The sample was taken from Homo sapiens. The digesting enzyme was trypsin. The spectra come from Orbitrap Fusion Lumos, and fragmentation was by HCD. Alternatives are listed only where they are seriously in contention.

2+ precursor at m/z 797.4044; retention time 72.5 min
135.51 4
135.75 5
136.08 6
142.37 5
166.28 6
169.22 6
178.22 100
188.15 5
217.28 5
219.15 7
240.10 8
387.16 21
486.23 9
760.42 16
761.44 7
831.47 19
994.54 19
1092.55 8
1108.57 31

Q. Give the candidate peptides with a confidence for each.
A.
1. (pyro)-QQFVNYATEK(gg)LR: 0.99

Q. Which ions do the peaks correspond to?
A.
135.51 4 ?
135.75 5 ?
136.08 6 imm. Y
142.37 5 ?
166.28 6 ?
169.22 6 ?
178.22 100 ?
188.15 5 ?
217.28 5 ?
219.15 7 ?
240.10 8 b2
387.16 21 b3
486.23 9 b4
760.42 16 y5
761.44 7 ?
831.47 19 y6
994.54 19 y7
1092.55 8 ?
1108.57 31 y8

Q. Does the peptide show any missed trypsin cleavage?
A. Zero missed sites.

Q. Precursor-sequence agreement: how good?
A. The mass error is -0.3 ppm, as the calculated m/z is 797.4046.